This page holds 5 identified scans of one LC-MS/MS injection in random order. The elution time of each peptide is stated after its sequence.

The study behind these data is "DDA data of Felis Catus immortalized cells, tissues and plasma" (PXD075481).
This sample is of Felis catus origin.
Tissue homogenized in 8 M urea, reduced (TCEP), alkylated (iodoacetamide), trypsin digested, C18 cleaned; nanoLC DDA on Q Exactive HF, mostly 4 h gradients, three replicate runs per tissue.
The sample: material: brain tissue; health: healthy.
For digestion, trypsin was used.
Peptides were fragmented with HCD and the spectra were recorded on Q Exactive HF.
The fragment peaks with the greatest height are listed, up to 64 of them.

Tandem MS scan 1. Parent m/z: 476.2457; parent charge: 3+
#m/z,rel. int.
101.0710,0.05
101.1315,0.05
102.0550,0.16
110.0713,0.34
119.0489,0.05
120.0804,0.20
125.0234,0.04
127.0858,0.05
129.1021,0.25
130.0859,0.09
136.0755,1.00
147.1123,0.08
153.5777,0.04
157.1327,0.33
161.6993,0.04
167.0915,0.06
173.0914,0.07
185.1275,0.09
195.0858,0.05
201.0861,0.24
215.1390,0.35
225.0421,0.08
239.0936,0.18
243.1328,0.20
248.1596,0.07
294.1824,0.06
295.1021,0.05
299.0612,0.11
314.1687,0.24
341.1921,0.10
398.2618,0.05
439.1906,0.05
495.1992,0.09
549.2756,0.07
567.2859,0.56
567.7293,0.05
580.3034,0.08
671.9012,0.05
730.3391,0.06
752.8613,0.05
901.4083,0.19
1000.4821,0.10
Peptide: IEAIVGNYPEGHK [0.99]
Peak assignments:
ion	m/z
imm. E	102.0550
imm. H	110.0713
y1-H2O	129.1021
y1-NH3	130.0859
imm. Y	136.0755
y1	147.1123
int(AI-CO)	157.1327
int(GH-CO)	167.0915
int(EA-CO)	173.0914
int(AI)	185.1275
int(GH)	195.0858
int(EA)	201.0861
a2	215.1390
b2	243.1328
b3	314.1687
y3	341.1921
y5-H2O	549.2756
y5	567.2859
y6	730.3391
y8	901.4083
y9	1000.4821
tR = 36.6 min

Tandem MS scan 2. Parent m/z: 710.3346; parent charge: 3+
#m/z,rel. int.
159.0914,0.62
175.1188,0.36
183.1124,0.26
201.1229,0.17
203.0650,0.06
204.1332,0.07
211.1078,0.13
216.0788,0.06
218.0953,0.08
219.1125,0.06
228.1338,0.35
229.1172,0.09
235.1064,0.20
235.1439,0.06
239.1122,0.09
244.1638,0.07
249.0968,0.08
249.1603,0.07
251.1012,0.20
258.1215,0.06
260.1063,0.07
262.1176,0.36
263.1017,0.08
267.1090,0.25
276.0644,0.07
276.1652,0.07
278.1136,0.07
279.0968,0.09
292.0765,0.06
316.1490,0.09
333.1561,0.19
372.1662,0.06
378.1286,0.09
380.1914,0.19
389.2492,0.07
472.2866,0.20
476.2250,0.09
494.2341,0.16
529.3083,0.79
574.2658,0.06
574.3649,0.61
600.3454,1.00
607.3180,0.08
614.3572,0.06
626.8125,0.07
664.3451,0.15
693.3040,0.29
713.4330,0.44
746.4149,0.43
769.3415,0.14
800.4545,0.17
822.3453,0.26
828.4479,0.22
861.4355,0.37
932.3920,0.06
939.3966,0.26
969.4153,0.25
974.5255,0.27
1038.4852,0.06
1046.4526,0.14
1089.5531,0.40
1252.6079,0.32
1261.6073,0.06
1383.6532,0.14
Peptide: LNWAFNMYDLDGDGKITR [0.99]
Peak assignments:
ion	m/z
imm. W	159.0914
y1	175.1188
b2-NH3	211.1078
b2	228.1338
y2	276.1652
int(AFN)	333.1561
int(NWA)	372.1662
y3	389.2492
y5	574.3649
y11++	626.8125
y7	746.4149
y8	861.4355
y9	974.5255
y10	1089.5531
y11	1252.6079
y12	1383.6532
tR = 99.7 min

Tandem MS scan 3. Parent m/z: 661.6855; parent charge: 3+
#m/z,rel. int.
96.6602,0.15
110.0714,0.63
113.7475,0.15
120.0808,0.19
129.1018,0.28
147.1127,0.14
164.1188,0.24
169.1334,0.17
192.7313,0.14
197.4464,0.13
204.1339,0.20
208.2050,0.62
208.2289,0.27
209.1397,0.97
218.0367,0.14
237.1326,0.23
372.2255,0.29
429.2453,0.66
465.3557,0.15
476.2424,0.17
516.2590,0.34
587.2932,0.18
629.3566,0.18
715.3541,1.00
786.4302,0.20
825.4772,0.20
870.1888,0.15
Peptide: RMLDAQVQTDPVSIGPAGK [0.99]
Peak assignments:
ion	m/z
y1-H2O	129.1018
y1	147.1127
y2	204.1339
y4	372.2255
y5	429.2453
b4	516.2590
b5	587.2932
y7	629.3566
b6	715.3541
y9	825.4772
tR = 56.4 min

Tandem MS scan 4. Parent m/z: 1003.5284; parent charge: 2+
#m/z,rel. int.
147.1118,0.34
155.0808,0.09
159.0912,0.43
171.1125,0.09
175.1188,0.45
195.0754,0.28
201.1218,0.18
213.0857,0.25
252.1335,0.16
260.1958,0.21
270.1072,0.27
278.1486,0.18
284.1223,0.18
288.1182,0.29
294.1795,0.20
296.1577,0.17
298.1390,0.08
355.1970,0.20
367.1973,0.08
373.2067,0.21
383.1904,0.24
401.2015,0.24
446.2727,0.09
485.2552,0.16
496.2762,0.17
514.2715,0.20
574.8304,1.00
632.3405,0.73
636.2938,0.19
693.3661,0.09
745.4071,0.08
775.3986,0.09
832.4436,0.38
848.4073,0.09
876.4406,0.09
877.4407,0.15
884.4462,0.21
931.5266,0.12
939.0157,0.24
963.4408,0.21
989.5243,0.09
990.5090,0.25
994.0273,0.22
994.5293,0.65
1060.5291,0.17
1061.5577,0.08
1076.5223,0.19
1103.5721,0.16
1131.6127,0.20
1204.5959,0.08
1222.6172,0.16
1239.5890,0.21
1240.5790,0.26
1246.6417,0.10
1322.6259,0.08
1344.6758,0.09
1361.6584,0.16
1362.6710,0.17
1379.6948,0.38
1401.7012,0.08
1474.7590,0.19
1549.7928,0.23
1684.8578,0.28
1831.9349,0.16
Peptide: YRLPYPEAIFEIGYFK [0.99]
Peak assignments:
ion	m/z
y1	147.1118
y2	294.1795
int(PEA)	298.1390
y4	514.2715
b5	693.3661
b13++	775.3986
b14-NH3++	848.4073
b8	990.5090
precursor-H2O++	994.5293
b9	1103.5721
b11-H2O	1361.6584
b11-NH3	1362.6710
b11	1379.6948
b12-H2O	1474.7590
b13	1549.7928
Likely interfering peptide: KSDLFQEDLYPPTAGPDAALTAEEWLK [z=3] - y2 260.1958, y3 446.2727, y7 876.4406, b8 963.4408, y8 989.5243, b9 1076.5223, b10 1239.5890
tR = 120.9 min

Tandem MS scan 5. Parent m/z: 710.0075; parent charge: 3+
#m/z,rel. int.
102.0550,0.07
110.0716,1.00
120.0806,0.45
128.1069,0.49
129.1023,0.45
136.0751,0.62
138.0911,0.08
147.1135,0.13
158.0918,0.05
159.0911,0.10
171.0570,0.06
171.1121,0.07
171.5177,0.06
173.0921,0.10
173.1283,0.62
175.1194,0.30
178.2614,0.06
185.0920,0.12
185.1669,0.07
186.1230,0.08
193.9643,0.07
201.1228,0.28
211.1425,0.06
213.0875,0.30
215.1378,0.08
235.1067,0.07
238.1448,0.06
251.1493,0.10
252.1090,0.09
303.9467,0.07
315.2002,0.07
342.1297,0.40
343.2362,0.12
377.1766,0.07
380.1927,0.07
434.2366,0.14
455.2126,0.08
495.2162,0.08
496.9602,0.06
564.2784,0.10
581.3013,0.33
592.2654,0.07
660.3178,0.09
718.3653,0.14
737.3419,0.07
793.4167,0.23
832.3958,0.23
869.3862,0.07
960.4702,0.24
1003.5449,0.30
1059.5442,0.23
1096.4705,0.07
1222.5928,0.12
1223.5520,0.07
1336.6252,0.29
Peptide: VTPDELHNYVQNHFTSAR [0.99]
Peak assignments:
ion	m/z
imm. E	102.0550
imm. H	110.0716
imm. F	120.0806
imm. Y	136.0751
y1-NH3	158.0918
a2	173.1283
y1	175.1194
int(PD-CO)	185.0920
b2	201.1228
int(PD)	213.0875
int(LH)	251.1493
int(HN)	252.1090
int(PDE)	342.1297
int(ELH)	380.1927
y4	434.2366
int(PDEL)	455.2126
int(DELH)	495.2162
y5-NH3	564.2784
y5	581.3013
y11-NH3++	660.3178
y6	718.3653
y12++	737.3419
y7	832.3958
y8	960.4702
y9	1059.5442
y10	1222.5928
y11	1336.6252
tR = 74.0 min